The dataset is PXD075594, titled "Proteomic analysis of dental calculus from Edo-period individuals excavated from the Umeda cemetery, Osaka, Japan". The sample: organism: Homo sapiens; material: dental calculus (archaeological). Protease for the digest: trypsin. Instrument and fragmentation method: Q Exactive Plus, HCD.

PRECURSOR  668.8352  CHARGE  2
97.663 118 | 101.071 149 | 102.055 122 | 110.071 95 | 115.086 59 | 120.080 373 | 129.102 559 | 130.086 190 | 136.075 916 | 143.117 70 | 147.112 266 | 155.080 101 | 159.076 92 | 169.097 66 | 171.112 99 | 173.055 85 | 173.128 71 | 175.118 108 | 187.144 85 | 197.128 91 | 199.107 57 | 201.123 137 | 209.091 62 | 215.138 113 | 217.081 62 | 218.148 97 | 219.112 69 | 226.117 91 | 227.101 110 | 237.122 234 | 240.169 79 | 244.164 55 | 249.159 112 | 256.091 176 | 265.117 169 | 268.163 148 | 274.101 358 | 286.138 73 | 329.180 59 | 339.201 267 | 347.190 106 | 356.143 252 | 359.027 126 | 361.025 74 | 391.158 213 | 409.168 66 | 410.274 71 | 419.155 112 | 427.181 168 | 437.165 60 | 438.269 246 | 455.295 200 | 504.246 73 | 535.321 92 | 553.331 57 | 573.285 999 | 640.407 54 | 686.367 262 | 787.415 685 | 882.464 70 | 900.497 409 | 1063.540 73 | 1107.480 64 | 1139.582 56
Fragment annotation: 102.055 (Imm-E); 129.102 (y1-H2O); 130.086 (y1-NH3); 136.075 (Imm-Y); 147.112 (y1); 173.055 (b2); 187.144 (internal LT-CO); 197.128 (internal LT-H2O); 199.107 (internal PE-CO); 201.123 (y2-NH3); 209.091 (internal PE-H2O); 215.138 (internal LT); 217.081 (internal DT); 218.148 (y2); 227.101 (internal PE); 237.122 (internal TY-CO); 256.091 (b3-H2O); 265.117 (internal TY); 274.101 (b3); 329.180 (y3-H2O); 347.190 (y3); 356.143 (internal PEQ[Deamidated]); 409.168 (a4); 419.155 (b4-H2O); 427.181 (internal PEQ[Deamidated]A); 437.165 (b4); 573.285 (y5); 686.367 (y6); 787.415 (y7); 900.497 (y8)
Potential peptides:
* GDTYLTLPEQ[Deamidated]AK (confidence 0.99)
Molecular formula: C59H93N13O22; Calculated mass: 1335.6558 Da; Matched intensity: 65%; Cleavages seen: 9 of 11; Neutral mass: 1335.656 Da